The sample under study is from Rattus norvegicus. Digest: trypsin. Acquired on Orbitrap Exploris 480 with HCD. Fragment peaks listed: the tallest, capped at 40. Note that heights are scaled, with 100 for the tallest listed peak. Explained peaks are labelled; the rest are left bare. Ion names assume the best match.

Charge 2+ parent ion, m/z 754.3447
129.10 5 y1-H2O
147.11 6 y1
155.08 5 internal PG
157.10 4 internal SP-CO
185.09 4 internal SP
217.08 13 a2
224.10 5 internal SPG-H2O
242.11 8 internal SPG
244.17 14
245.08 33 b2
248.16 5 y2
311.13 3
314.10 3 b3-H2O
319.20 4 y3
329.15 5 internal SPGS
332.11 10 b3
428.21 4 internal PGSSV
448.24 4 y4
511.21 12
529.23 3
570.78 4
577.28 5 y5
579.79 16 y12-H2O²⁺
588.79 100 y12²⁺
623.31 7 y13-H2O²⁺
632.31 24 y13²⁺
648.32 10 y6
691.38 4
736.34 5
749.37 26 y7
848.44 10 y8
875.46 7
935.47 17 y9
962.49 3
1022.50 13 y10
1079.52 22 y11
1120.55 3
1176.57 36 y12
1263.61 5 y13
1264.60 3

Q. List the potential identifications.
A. DESPGSSVTAEEATK
Confidence in the match: secure, 99%